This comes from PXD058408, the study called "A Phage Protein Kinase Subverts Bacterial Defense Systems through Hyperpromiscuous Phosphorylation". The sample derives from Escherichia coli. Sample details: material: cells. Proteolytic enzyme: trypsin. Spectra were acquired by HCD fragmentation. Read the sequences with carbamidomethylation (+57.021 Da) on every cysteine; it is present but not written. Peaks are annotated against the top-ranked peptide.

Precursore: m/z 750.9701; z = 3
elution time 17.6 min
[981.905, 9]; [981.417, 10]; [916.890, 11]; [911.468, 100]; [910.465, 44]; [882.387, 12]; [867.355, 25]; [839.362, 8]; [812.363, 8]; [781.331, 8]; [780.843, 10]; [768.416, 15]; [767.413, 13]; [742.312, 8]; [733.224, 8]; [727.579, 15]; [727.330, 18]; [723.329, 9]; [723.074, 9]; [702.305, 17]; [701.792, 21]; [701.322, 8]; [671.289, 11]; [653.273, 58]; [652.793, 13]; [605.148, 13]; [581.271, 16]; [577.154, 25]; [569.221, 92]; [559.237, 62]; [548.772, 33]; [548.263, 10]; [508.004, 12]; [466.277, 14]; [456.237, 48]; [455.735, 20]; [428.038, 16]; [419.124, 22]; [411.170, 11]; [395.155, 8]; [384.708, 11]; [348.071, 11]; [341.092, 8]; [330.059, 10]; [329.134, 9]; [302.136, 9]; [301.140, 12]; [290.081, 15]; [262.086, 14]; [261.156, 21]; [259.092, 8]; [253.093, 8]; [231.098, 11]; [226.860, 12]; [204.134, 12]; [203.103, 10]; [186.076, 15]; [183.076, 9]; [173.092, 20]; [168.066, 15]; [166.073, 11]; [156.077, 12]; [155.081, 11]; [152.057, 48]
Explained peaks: y(16)^2 867.36, b(3) 419.12, b(2) 290.08, a(2) 262.09, y(1) 156.08, y(17)^2 916.89, y(18)^2 981.42
Putative peptide: CEEVGCQNHGNAEVAHSESH
P(correct): 60%
Close rivals: other 40%
Measured neutral mass: 2249.888 Da